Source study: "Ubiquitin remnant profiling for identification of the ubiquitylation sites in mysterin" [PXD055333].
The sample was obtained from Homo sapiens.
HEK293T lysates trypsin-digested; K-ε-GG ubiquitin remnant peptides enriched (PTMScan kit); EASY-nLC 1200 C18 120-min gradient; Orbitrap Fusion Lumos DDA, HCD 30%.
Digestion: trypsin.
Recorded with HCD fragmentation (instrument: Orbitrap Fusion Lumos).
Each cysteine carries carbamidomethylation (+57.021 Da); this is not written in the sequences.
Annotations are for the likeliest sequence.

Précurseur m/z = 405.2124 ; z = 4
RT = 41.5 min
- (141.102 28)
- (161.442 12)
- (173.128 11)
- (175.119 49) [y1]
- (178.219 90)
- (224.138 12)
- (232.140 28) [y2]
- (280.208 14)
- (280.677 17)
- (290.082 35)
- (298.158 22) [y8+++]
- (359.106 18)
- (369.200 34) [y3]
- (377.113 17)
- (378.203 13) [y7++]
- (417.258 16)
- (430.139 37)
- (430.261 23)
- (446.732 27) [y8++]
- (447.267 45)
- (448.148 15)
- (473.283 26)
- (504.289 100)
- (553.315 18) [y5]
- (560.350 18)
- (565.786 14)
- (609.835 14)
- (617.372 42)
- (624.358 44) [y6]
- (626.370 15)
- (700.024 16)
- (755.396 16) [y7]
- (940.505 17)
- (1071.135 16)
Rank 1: EGK[+114.0429]SPLHMAAIHGR
Match confidence: 99%
Competing matches: nothing close
Mods: a diglycine remnant of ubiquitin on K3
Elemental formula: C68H112N24O20S
Error: -0.0 ppm
Bond coverage: 7 of 13
Organism: Homo sapiens
Order not shown by the fragments: E1-L6, A10-I11